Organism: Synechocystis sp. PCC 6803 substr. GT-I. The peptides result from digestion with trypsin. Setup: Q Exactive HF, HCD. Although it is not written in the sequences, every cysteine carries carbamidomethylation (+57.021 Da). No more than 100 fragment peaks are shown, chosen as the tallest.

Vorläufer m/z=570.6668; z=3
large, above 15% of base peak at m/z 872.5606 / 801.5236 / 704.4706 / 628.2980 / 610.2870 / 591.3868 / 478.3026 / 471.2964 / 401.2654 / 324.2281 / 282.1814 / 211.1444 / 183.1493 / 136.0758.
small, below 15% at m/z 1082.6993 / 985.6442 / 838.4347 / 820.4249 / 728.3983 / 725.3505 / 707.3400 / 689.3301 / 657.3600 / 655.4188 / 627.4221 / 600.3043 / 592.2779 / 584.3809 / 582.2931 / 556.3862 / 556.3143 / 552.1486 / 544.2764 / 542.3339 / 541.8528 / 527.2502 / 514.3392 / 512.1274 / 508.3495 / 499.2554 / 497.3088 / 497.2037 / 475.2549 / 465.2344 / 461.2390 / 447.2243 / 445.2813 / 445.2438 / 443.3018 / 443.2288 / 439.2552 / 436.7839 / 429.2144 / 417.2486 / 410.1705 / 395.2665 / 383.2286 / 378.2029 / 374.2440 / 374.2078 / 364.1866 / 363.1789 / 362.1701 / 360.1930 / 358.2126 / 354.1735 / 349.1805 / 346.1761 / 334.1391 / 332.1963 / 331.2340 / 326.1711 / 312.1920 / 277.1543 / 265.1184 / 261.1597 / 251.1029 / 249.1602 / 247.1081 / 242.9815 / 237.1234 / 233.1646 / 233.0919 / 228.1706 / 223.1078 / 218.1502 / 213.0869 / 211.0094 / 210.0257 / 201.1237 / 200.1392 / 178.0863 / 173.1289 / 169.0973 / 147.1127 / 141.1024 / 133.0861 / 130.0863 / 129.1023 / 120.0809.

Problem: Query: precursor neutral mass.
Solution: From (m/z − 1.00728) × 3 we get 1708.979 Da.

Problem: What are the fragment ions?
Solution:
m/z 147.1127: y(1)
m/z 218.1502: y(2)
m/z 331.2340: y(3)
m/z 478.3026: y(4)
m/z 591.3868: y(5)
m/z 704.4706: y(6)
m/z 801.5236: y(7)
m/z 401.2654: y(7)++
m/z 872.5606: y(8)
m/z 436.7839: y(8)++
m/z 985.6442: y(9)
m/z 1082.6993: y(10)
m/z 541.8528: y(10)++
m/z 251.1029: b(2)
m/z 364.1866: b(3)
m/z 527.2502: b(4)
m/z 628.2980: b(5)
m/z 725.3505: b(6)
m/z 838.4347: b(7)
m/z 129.1023: y(1)-H2O
m/z 130.0863: y(1)-NH3
m/z 200.1392: y(2)-H2O
m/z 201.1237: y(2)-NH3
m/z 233.0919: b(2)-H2O
m/z 346.1761: b(3)-H2O
m/z 610.2870: b(5)-H2O
m/z 707.3400: b(6)-H2O
m/z 820.4249: b(7)-H2O
m/z 223.1078: a(2)
m/z 499.2554: a(4)
m/z 600.3043: a(5)
m/z 141.1024: int. AP-CO
m/z 169.0973: int. AP
m/z 183.1493: int. PL-CO
m/z 211.1444: int. PL
m/z 233.1646: int. LF-CO
m/z 237.1234: int. YT-CO
m/z 247.1081: int. YT-H2O
m/z 249.1602: int. IY-CO
m/z 261.1597: int. LF
m/z 265.1184: int. YT
m/z 277.1543: int. IY
m/z 282.1814: int. PLA
m/z 312.1920: int. TPL
m/z 324.2281: int. PLL
m/z 332.1963: int. FLA
m/z 360.1930: int. IYT-H2O
m/z 362.1701: int. YTP
m/z 374.2440: int. LLF
m/z 378.2029: int. IYT
m/z 383.2286: int. TPLA
m/z 395.2665: int. LAPL
m/z 445.2813: int. LFLA
m/z 465.2344: int. SIYT
m/z 471.2964: int. PLLF
m/z 475.2549: int. IYTP
m/z 584.3809: int. PLLFL
m/z 655.4188: int. PLLFLA
m/z 120.0809: F immonium
m/z 136.0758: Y immonium

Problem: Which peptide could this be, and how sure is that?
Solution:
  YSIYTPLAPLLFLAK [high]

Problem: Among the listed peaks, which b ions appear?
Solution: b2, b3, b4, b5, b6 and b7.

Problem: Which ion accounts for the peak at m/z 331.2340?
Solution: The ion y(3) gives the peak at m/z 331.2340; it corresponds to the last 3 residues (LAK), charge 1+.